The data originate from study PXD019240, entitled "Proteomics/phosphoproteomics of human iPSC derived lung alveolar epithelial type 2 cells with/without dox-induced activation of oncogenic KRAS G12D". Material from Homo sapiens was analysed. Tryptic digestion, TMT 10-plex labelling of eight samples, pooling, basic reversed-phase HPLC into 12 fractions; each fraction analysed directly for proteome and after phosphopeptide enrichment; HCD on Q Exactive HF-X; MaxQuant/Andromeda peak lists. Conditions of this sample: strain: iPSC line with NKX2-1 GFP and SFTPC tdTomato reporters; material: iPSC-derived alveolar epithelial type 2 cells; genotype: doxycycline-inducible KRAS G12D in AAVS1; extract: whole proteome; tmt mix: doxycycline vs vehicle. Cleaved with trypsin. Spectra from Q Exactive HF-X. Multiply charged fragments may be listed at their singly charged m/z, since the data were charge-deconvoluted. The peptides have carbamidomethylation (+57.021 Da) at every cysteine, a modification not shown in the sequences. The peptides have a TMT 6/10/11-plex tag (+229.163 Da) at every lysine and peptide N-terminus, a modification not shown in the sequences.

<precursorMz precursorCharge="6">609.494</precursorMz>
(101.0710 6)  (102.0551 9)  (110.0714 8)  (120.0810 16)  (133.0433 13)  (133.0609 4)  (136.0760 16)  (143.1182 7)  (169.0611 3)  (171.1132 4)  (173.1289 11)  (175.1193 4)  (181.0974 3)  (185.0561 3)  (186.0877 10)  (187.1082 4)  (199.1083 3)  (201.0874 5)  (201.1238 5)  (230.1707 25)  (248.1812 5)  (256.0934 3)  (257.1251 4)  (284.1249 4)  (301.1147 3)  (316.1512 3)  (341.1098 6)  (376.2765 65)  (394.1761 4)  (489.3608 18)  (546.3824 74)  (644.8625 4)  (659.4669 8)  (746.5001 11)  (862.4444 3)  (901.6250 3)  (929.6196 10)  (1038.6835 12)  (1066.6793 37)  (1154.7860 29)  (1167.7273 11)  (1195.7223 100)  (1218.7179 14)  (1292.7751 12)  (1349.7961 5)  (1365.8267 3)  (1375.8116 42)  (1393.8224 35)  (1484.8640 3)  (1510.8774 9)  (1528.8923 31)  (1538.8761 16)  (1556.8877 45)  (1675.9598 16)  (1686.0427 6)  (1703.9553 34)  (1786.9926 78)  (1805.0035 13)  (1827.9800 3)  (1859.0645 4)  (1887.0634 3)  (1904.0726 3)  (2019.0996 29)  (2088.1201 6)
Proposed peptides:
- TGLKAHEPTYFTVDCAEAGQGDVSIGIK - confident
Molecular formula: C153[13C]12H262N37[15N]3O50S | Monoisotopic mass: 3650.9223 Da | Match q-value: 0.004 | Organism: Homo sapiens
Peak annotations: Imm-Q at 101.07 | Imm-E at 102.06 | Imm-H at 110.07 | Imm-F at 120.08 | Imm-C(cam) at 133.04 | Imm-Y at 136.08 | int(GL-CO) at 143.12 | int(GL) at 171.11 | int(TV-CO) at 173.13 | int(PT-H2O) at 181.10 | int(GQ) at 186.09 | int(VS) at 187.11 | int(PT) at 199.11 | int(AE) at 201.09 | int(TV) at 201.12 | cleaved tag at 230.17 | int(AGQ) at 257.13 | int(QGD) at 301.11 | int(TVD) at 316.15 | y1 at 376.28 | y2 at 489.36 | y3 at 546.38 | y4 at 659.47 | y5 at 746.50 | a5 at 901.63 | b5 at 929.62 | a6 at 1038.68 | b6 at 1066.68 | a7 at 1167.73 | b7 at 1195.72 | b8 at 1292.78 | a9 at 1365.83 | b9-H2O at 1375.81 | b9 at 1393.82 | a10 at 1528.89 | b10-H2O at 1538.88 | b10 at 1556.89 | a11 at 1675.96 | b11 at 1703.96 | b12-H2O at 1786.99 | b12 at 1805.00 | b13 at 1904.07 | b14 at 2019.10